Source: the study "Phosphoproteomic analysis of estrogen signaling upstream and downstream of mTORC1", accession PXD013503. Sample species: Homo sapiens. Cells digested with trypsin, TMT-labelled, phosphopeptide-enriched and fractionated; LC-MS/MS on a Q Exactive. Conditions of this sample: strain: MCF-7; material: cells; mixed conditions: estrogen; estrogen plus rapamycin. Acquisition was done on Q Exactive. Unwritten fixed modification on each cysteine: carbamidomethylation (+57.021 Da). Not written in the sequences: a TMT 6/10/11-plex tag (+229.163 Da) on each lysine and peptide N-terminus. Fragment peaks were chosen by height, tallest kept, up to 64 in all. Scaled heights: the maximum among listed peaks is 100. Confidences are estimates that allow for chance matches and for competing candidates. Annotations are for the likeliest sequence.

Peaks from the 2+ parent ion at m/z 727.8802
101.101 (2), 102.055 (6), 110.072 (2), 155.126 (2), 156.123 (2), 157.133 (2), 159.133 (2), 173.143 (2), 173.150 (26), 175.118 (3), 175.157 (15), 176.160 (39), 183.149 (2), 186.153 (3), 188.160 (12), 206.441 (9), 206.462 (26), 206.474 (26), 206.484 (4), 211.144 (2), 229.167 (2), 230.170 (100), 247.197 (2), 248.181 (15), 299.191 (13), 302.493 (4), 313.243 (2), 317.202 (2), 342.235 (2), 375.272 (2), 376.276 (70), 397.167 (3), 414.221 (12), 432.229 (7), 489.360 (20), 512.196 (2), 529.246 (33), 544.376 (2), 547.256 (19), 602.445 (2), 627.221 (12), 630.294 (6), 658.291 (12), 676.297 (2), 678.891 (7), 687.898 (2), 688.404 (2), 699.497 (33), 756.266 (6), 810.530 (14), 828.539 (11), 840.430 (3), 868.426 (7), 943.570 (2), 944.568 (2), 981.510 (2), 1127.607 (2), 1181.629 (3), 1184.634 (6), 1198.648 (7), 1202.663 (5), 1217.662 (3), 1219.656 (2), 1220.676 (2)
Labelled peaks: 102.055 [E immonium] | 230.170 [whole tag] | 376.276 [y1] | 397.167 [b1] | 414.221 [b2-H3PO4] | 489.360 [y2] | 512.196 [b2] | 529.246 [b3-H3PO4] | 602.445 [y3] | 627.221 [b3] | 658.291 [b4-H3PO4] | 678.891 [precursor-H3PO4 2+] | 699.497 [y4] | 756.266 [b4] | 810.530 [y5-H2O] | 828.539 [y5] | 868.426 [b6-H3PO4] | 943.570 [y6] | 944.568 [y6 isotope] | 981.510 [b7-H3PO4]
ID: S(+79.97)DDEPLIK - very high, 99%
Modified residues: phosphorylation on S1; Chemical formula: C55[13C]8H106N11[15N]2O23P; Matched intensity: 55%; Protein match: Protein DEK (DEK, P35659); Measured neutral mass: 1453.746 Da; Order not fixed by the main ion series: none